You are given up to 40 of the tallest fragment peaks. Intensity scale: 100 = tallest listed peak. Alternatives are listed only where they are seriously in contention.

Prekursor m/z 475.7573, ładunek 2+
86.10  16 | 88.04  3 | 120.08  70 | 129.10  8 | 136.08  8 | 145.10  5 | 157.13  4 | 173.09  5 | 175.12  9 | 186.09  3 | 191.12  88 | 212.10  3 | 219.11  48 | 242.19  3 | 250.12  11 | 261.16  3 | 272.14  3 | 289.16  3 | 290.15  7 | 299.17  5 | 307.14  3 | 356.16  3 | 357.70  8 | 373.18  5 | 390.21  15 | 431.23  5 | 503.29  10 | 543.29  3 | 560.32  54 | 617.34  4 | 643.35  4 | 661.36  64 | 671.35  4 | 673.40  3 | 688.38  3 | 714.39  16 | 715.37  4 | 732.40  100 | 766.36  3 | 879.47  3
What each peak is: 175.12 y1 +R; 289.16 y2 +N; 390.21 y3 +T; 503.29 y4 +L; 560.32 y5 +G; 661.36 y6 +T; 732.40 y7 +A; 879.47 y8 +F; 219.11 b2 +AF; 290.15 b3 +A; 643.35 y6-H2O; 714.39 y7-H2O; 715.37 y7-NH3; 357.70 y7-H2O^2; 431.23 y8-H2O^2; 373.18 b4-H2O; 543.29 b6-H2O; 191.12 a2; 145.10 int(AT-CO); 173.09 int(AT); 86.10 imm(L/I); 120.08 imm(F)
Potential peptides:
  AFATGLTNR (firm, 99%)
Molecular formula: C41H67N13O13
Share of listed intensity explained: 88%
Cleavages seen: 8 of 8
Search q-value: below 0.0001
Protein: Helicase associated domain (Ha2) protein (TGME49_318440, A0A125YMN8)
Residues: 140-148

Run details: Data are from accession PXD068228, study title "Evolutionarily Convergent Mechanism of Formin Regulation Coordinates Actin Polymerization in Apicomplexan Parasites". The biological source of the sample is Toxoplasma gondii ME49. Sample conditions: strain: ME49; extract: in-gel tryptic digest. Proteins were subjected to digestion with trypsin. Data acquired on Orbitrap Eclipse.